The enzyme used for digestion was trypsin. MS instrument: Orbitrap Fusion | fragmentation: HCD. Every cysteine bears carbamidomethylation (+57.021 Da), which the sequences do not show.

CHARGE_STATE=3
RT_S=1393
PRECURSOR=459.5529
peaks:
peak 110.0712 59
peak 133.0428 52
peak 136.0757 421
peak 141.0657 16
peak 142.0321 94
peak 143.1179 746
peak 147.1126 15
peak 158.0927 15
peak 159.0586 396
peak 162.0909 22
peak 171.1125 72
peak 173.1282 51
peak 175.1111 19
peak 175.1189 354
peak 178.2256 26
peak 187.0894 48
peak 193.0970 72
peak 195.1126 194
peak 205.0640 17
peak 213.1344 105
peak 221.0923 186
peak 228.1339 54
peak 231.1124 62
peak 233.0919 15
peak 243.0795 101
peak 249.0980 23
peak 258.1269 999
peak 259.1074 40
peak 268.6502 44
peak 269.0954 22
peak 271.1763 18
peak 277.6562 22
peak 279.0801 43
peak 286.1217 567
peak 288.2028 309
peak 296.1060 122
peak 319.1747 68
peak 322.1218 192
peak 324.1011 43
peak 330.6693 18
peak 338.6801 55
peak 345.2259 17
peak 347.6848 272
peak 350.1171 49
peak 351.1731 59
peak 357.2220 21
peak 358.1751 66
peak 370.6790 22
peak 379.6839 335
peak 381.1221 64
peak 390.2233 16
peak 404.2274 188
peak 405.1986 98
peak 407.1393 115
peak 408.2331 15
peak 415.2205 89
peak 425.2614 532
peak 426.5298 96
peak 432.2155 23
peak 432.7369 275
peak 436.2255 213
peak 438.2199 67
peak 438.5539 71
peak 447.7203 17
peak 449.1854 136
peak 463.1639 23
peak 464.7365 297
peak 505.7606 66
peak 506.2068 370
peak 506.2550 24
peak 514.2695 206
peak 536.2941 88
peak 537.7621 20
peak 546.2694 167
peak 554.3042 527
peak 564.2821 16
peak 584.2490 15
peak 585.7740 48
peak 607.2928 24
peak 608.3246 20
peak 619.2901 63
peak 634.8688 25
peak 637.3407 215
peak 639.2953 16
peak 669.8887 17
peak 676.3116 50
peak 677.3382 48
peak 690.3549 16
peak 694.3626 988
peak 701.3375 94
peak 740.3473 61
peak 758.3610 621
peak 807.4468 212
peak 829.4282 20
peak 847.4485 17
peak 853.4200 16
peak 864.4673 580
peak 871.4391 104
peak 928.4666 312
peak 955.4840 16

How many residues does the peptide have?
It contains 11 residues.

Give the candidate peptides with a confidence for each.
[+26.0157]-VCYGLGM[+15.9949]EHLR (strong, 90%)

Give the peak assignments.
175.1189 (y1); 288.2028 (y2); 425.2614 (y3); 213.1344 (y3(2+)); 554.3042 (y4); 277.6562 (y4(2+)); 701.3375 (y5); 351.1731 (y5(2+)); 758.3610 (y6); 379.6839 (y6(2+)); 871.4391 (y7); 436.2255 (y7(2+)); 928.4666 (y8); 464.7365 (y8(2+)); 546.2694 (y9(2+)); 286.1217 (b2); 449.1854 (b3); 506.2068 (b4); 619.2901 (b5); 676.3116 (b6); 158.0927 (y1-NH3); 271.1763 (y2-NH3); 408.2331 (y3-NH3); 536.2941 (y4-H2O); 268.6502 (y4-H2O(2+)); 637.3407 (y5-CH4SO); 319.1747 (y5-CH4SO(2+)); 694.3626 (y6-CH4SO); 740.3473 (y6-H2O); 347.6848 (y6-CH4SO(2+)); 370.6790 (y6-H2O(2+)); 807.4468 (y7-CH4SO); 404.2274 (y7-CH4SO(2+)); 864.4673 (y8-CH4SO); 432.7369 (y8-CH4SO(2+)); 514.2695 (y9-CH4SO(2+)); 258.1269 (a2); 438.2199 (prec-CH4SO(3+)); 143.1179 (internal-GL-CO); 171.1125 (internal-GL); 193.0970 (internal-YG-CO); 205.0640 (internal-GM[+15.9949]); 221.0923 (internal-YG); 228.1339 (internal-GLG); 296.1060 (internal-CY-CO); 324.1011 (internal-CY); 381.1221 (internal-CYG); 110.0712 (imm. H); 133.0428 (imm. C(cam)); 136.0757 (imm. Y); 438.5539 (prec-CH4SO(3+) isotope)

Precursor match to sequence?
Using the theoretical m/z of 459.5532, one obtains an error of -0.6 ppm.

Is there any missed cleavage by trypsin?
Zero.

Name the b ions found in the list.
b2, b3, b4, b5 and b6.

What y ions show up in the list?
y1, y2, y3, y4, y5, y6, y7, y8 and y9.